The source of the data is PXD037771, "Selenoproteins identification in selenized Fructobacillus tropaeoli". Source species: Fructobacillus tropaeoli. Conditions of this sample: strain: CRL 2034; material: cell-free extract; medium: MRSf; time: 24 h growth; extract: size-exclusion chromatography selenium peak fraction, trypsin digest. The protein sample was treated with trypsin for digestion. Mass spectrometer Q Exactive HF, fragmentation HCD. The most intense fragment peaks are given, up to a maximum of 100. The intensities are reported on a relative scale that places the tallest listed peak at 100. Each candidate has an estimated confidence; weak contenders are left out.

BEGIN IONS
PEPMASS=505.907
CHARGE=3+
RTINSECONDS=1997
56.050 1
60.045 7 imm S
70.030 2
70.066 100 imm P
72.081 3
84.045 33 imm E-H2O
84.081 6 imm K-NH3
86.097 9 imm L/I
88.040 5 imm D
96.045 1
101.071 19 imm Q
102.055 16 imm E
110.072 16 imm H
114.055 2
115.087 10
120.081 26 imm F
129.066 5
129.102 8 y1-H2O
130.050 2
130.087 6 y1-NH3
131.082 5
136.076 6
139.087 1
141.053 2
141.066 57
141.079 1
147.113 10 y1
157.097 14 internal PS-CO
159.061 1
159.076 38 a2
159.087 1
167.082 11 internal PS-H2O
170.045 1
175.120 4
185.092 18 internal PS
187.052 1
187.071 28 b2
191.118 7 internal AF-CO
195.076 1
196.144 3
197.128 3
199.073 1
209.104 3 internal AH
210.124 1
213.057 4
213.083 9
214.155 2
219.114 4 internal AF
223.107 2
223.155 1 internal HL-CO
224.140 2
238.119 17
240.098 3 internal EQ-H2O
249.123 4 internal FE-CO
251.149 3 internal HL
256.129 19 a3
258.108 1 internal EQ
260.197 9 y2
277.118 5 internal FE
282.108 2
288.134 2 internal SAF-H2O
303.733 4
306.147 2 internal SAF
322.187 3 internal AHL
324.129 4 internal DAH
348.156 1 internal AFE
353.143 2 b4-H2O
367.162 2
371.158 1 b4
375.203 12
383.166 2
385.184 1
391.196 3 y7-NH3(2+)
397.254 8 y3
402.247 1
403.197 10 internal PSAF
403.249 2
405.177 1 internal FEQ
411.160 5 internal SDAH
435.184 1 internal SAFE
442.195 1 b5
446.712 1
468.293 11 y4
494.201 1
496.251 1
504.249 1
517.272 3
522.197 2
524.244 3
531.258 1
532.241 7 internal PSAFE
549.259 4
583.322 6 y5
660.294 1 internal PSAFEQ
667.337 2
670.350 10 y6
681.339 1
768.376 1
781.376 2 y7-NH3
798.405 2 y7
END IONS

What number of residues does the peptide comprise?
Residue count: 14.

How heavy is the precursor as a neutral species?
The neutral mass is 1514.699 Da, from (m/z − 1.00728) × 3.

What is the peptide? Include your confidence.
ADPSAFEQSDAHLK - 99%

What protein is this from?
Amino acid:H+ symporter family (PotE) (R53137_KAKDMLNK_01269, A0ABN9YW88), residues 14 to 27; the same sequence is also encoded elsewhere (other genes: 1).

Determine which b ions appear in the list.
b2, b4 and b5.